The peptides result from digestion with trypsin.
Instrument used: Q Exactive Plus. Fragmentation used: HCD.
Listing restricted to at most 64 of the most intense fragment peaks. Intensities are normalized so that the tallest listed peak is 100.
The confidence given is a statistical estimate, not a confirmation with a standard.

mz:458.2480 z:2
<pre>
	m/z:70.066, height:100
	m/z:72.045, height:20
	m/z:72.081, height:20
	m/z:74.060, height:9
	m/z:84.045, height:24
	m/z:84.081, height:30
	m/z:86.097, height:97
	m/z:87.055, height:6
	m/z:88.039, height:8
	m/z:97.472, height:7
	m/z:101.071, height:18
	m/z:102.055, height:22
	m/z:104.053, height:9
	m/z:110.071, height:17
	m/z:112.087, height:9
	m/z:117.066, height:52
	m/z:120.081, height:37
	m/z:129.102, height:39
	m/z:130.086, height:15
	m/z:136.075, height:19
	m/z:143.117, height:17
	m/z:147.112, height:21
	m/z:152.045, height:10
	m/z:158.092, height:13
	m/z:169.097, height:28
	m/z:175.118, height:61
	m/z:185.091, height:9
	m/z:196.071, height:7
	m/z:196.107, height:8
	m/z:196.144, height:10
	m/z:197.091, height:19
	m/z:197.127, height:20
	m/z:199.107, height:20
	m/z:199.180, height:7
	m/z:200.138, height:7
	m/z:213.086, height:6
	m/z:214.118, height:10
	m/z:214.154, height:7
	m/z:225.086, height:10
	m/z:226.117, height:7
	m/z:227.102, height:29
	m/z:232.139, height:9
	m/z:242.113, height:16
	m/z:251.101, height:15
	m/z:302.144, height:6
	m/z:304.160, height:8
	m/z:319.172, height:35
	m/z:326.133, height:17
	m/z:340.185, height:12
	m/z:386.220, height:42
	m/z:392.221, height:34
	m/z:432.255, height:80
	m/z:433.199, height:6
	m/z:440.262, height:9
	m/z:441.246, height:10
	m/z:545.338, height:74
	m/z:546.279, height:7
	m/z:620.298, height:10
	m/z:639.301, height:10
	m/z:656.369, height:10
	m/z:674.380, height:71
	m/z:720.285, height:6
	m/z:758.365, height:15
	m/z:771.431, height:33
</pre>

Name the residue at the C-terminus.
Arginine, written R.

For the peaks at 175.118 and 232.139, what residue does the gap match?
The gap is 57.021, which matches glycine (G), residue mass 57.021.

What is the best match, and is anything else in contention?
{"(cam)-SPEIISGR": "85%", "anything else": "15%"}

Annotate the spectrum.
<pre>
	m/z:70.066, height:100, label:Imm-P
	m/z:72.045, height:20, label:n/a
	m/z:72.081, height:20, label:n/a
	m/z:74.060, height:9, label:n/a
	m/z:84.045, height:24, label:Imm-E-H2O
	m/z:84.081, height:30, label:n/a
	m/z:86.097, height:97, label:Imm-L/I
	m/z:87.055, height:6, label:n/a
	m/z:88.039, height:8, label:n/a
	m/z:97.472, height:7, label:n/a
	m/z:101.071, height:18, label:n/a
	m/z:102.055, height:22, label:Imm-E
	m/z:104.053, height:9, label:n/a
	m/z:110.071, height:17, label:n/a
	m/z:112.087, height:9, label:Imm-R-NH3
	m/z:117.066, height:52, label:a1
	m/z:120.081, height:37, label:n/a
	m/z:129.102, height:39, label:n/a
	m/z:130.086, height:15, label:n/a
	m/z:136.075, height:19, label:n/a
	m/z:143.117, height:17, label:n/a
	m/z:147.112, height:21, label:n/a
	m/z:152.045, height:10, label:n/a
	m/z:158.092, height:13, label:y1-NH3
	m/z:169.097, height:28, label:n/a
	m/z:175.118, height:61, label:y1
	m/z:185.091, height:9, label:n/a
	m/z:196.071, height:7, label:n/a
	m/z:196.107, height:8, label:n/a
	m/z:196.144, height:10, label:n/a
	m/z:197.091, height:19, label:n/a
	m/z:197.127, height:20, label:n/a
	m/z:199.107, height:20, label:int PE-CO
	m/z:199.180, height:7, label:n/a
	m/z:200.138, height:7, label:n/a
	m/z:213.086, height:6, label:n/a
	m/z:214.118, height:10, label:a2
	m/z:214.154, height:7, label:n/a
	m/z:225.086, height:10, label:n/a
	m/z:226.117, height:7, label:n/a
	m/z:227.102, height:29, label:int PE
	m/z:232.139, height:9, label:y2
	m/z:242.113, height:16, label:b2
	m/z:251.101, height:15, label:n/a
	m/z:302.144, height:6, label:y3-NH3
	m/z:304.160, height:8, label:n/a
	m/z:319.172, height:35, label:y3
	m/z:326.133, height:17, label:n/a
	m/z:340.185, height:12, label:int PEI
	m/z:386.220, height:42, label:y7^2
	m/z:392.221, height:34, label:n/a
	m/z:432.255, height:80, label:y4
	m/z:433.199, height:6, label:n/a
	m/z:440.262, height:9, label:n/a
	m/z:441.246, height:10, label:n/a
	m/z:545.338, height:74, label:y5
	m/z:546.279, height:7, label:n/a
	m/z:620.298, height:10, label:n/a
	m/z:639.301, height:10, label:n/a
	m/z:656.369, height:10, label:y6-H2O
	m/z:674.380, height:71, label:y6
	m/z:720.285, height:6, label:n/a
	m/z:758.365, height:15, label:n/a
	m/z:771.431, height:33, label:y7
</pre>

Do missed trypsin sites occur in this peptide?
No site was missed.

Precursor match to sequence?
theoretical_mz=458.2483; error=-0.8 ppm.